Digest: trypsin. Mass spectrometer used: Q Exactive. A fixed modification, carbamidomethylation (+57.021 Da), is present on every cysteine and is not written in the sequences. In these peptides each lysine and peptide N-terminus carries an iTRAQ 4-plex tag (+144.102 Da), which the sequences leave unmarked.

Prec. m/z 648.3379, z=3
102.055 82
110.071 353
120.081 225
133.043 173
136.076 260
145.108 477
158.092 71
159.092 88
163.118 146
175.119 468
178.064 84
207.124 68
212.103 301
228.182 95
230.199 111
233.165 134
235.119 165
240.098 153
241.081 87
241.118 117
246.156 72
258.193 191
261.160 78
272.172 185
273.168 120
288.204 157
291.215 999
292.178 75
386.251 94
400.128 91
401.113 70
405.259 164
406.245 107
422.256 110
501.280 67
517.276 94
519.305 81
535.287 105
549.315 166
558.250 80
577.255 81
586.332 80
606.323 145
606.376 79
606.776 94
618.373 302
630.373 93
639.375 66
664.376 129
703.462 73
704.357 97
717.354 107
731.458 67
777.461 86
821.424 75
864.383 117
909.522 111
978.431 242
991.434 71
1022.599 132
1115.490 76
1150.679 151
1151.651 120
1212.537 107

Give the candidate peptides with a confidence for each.
IFVGGIPHNCGETELR
Probability: 99%

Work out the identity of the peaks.
Imm-E 102.055, Imm-H 110.071, Imm-F 120.081, Imm-C(cam) 133.043, tag ion 145.108, y1-NH3 158.092, y1 175.119, a1 230.199, b1 258.193, y2 288.204, b2 405.259, y9^2+ 558.250, y10^2+ 606.776, b5 618.373, a6 703.462, y6 704.357, b6 731.458, y7 864.383, y8 978.431, y9 1115.490, y10 1212.537